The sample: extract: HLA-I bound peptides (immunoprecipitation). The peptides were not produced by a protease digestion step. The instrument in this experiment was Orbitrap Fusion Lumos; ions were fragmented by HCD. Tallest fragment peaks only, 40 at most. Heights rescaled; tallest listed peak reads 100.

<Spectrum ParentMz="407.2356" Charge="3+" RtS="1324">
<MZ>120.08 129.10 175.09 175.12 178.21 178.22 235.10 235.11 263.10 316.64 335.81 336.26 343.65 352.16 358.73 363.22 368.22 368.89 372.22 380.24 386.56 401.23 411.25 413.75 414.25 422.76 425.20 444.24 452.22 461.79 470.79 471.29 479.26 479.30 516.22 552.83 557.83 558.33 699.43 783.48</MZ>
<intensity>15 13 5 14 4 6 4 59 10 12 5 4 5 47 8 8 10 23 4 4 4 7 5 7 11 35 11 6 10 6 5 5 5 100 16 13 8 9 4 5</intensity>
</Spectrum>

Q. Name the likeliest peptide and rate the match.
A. DFLQKRKER
Probability correct: 99%
Alternative assignments: none found

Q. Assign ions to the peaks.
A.
| m/z | ion |
|---|---|
| 479.30 | y(7)²⁺ |
| 235.11 | a(2) |
| 422.76 | y(6)²⁺ |
| 368.89 | y(8)³⁺ |
| 120.08 | immonium F |
| 175.12 | y(1) |
| 552.83 | y(8)²⁺ |
| 414.25 | y(3)-H2O |
| 263.10 | b(2) |
| 358.73 | y(5)²⁺ |
| 401.23 | precursor-H2O³⁺ |
| 413.75 | y(6)-H2O²⁺ |
| 471.29 | y(7)-NH3²⁺ isotope |
| 470.79 | y(7)-NH3²⁺ |
| 699.43 | y(5)-NH3 |